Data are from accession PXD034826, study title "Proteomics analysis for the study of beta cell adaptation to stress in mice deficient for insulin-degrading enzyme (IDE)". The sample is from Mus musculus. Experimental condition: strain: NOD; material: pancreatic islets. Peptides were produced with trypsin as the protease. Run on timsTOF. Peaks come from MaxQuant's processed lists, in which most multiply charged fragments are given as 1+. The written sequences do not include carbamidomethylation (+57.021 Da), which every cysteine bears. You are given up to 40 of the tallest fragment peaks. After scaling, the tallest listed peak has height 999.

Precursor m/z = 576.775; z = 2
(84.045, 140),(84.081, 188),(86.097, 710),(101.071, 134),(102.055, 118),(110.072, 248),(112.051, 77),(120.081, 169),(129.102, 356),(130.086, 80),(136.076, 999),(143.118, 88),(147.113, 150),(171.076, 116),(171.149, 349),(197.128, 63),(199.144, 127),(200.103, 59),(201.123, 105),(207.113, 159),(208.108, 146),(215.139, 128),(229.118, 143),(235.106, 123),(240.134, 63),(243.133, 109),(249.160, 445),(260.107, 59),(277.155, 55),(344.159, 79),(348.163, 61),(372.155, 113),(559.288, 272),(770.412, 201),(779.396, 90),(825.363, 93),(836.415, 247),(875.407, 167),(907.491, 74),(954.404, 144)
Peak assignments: 147.113: y1 +K; 825.363: y7; 954.404: y8 +E; 199.144: b2 +VV; 129.102: y1-H2O; 130.086: y1-NH3; 171.149: a2; 84.045: immonium E-H2O; 84.081: immonium K-NH3; 102.055: immonium E; 120.081: immonium F
Shortlist:
  VVEGFTDEEK - 90%
Modifications: none; Chemical formula: C50H77N11O20; Calculated mass: 1151.5346 Da; Cleavages seen: 3 of 9; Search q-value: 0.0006; Protein: Ubiquitin-protein ligase E3C (Ube3c, Q80U95); Residues: 999-1008